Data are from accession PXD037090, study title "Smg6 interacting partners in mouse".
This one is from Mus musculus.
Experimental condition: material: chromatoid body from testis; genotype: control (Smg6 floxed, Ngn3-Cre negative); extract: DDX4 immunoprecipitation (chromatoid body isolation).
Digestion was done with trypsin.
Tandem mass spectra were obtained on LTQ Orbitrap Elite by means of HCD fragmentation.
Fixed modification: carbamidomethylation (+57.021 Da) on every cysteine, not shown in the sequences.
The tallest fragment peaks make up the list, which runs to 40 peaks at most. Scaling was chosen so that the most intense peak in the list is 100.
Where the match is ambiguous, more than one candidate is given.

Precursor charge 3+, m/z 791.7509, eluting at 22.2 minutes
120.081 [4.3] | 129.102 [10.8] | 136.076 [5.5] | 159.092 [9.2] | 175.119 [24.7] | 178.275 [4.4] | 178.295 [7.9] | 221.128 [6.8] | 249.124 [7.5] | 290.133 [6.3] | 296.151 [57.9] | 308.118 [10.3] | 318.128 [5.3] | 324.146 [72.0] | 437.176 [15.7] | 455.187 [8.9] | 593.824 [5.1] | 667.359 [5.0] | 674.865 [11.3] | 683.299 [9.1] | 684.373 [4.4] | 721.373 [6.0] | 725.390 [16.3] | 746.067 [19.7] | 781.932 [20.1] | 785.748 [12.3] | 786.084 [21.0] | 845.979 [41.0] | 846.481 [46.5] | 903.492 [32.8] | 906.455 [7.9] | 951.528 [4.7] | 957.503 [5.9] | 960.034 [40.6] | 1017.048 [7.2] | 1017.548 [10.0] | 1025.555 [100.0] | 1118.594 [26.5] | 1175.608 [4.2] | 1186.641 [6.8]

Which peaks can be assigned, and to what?
Imm-F 120.081, Imm-W 159.092, y1 175.119, int(WM-CO) 290.133, a2 296.151, int(WM) 318.128, b2 324.146, b3-H2O 437.176, b3 455.187, y13^2+ 674.865, b5 683.299, y7 721.373, y14^2+ 725.390, y20^3+ 746.067, y15^2+ 781.932, prec-H2O^3+ 785.748, prec-NH3^3+ 786.084, y16^2+ 845.979, y16^2+ isotope 846.481, y17^2+ 903.492, y18-NH3^2+ 951.528, y9-NH3 957.503, y18^2+ 960.034, y19-NH3^2+ 1017.048, y19-NH3^2+ isotope 1017.548, y19^2+ 1025.555, y20^2+ 1118.594, y11-NH3 1175.608

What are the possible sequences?
HWMLDKLTGVFAPRPSAGPHR
ID confidence: confident